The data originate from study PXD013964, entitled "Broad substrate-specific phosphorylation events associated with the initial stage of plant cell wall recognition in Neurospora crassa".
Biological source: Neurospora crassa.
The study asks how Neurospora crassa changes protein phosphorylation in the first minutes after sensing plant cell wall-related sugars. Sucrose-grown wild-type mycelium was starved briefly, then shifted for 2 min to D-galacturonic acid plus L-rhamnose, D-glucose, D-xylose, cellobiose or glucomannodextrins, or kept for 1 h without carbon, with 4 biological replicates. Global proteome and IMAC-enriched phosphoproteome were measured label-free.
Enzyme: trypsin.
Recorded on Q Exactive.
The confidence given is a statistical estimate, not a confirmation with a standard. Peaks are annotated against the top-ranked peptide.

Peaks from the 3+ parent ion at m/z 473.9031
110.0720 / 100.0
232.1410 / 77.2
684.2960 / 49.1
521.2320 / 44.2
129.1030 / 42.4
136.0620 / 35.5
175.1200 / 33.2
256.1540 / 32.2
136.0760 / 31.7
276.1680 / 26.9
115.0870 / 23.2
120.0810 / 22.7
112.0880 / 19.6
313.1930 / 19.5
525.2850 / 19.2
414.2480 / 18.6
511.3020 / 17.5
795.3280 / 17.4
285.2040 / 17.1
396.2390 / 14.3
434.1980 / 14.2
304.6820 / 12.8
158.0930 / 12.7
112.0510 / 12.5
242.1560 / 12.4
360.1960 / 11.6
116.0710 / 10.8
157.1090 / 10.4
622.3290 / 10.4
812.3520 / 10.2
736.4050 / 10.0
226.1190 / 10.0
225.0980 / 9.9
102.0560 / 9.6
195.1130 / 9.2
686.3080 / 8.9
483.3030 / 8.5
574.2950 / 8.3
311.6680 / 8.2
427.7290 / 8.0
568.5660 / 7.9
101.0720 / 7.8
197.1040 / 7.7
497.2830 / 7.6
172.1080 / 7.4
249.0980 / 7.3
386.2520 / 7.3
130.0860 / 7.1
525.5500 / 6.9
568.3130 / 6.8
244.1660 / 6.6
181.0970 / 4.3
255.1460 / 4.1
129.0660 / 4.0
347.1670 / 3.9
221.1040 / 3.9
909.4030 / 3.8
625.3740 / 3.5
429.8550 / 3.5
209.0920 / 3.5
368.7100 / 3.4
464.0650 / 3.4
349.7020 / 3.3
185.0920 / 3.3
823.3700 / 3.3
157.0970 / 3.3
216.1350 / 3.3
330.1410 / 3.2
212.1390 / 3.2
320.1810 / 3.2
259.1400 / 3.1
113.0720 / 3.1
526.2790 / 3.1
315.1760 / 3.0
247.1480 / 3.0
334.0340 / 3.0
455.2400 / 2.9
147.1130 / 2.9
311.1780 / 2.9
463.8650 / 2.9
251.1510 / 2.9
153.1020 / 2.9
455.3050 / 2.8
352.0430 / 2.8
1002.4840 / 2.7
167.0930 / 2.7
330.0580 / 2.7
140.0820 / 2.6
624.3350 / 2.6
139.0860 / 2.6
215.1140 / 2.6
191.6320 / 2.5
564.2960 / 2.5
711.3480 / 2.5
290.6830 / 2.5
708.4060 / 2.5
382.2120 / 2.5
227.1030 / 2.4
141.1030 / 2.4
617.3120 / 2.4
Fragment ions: {"101.0720": "immonium Q", "102.0560": "immonium E", "112.0880": "immonium R-NH3", "136.0760": "immonium Y", "157.1090": "y1-H2O", "158.0930": "y1-NH3", "175.1200": "y1", "195.1130": "internal PP", "209.0920": "y4-NH3(2+)", "215.1140": "y2-NH3", "226.1190": "internal PQ", "227.1030": "internal EP", "232.1410": "y2", "247.1480": "b4-H2O(2+)", "256.1540": "b4(2+)", "285.2040": "b2", "304.6820": "b5(2+)", "330.1410": "y3-NH3", "347.1670": "y3", "360.1960": "b6-NH3(2+)", "368.7100": "b6(2+)", "386.2520": "a3", "396.2390": "b3-H2O", "414.2480": "b3", "434.1980": "y4", "483.3030": "a4", "511.3020": "b4", "521.2320": "y5", "684.2960": "y6", "736.4050": "b6", "795.3280": "y7-NH3", "812.3520": "y7", "909.4030": "y8"}
Possible peptides:
#1 RKEPPQYSSDGR	0.99
Modifications: none; Elemental formula: C59H94N20O21; Monoisotopic mass: 1418.6902 Da; Precursor mass error: -1.9 ppm; Matched intensity: 48%; Cleavages seen: 10 of 11; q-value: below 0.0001; Source protein: Pro-apoptotic serine protease nma111 (nma111, Q7S9D2); Order not fixed by the main ion series: R1-K2